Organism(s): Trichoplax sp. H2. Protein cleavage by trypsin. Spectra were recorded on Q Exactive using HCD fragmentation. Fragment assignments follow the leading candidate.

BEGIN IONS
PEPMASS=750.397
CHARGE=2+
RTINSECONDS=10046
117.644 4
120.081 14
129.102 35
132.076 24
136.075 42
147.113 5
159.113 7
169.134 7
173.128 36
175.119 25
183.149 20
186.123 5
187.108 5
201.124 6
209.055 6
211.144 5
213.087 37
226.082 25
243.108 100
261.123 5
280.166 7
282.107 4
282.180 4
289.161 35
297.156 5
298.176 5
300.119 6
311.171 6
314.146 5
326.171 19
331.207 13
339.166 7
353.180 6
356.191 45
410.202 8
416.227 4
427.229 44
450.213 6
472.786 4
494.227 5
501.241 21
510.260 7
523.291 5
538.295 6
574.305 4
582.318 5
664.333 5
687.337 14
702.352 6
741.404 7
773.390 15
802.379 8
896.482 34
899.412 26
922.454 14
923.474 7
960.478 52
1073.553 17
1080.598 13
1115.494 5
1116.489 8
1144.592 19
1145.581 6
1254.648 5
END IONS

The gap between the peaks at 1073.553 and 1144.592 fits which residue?
The residue matching the gap of 71.039 is alanine (A), residue mass 71.037.

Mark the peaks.
b2: 243.108
y9: 960.478
b3: 356.191
b4: 427.229
y1-H2O: 129.102
y9-CH4SO: 896.482
b2-NH3: 226.082
y11: 1144.592
y10: 1073.553
y11-CH4SO: 1080.598
b4-NH3: 410.202
b3-NH3: 339.166
internal PAQGIA: 538.295
internal PAQ: 297.156
y4: 494.227
y6: 664.333
b5-NH3: 523.291
y1: 147.113
internal ALP: 282.180

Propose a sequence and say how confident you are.
* NQIALPAQGIAEM(+15.99)K, probability 0.99

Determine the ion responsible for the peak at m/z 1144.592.
m/z 1144.592 corresponds to y11, i.e. the last 11 residues (ALPAQGIAEMK), charge 1+.

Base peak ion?
m/z 243.108 is labelled b2, which refers to the first 2 residues (NQ), charge 1+.

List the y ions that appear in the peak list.
y1, y4, y6, y9, y10 and y11.

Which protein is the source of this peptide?
Transcriptional activator protein Pur-alpha (TRIADDRAFT_51711, B3RKP5, Trichoplax adhaerens), residues 174 to 187.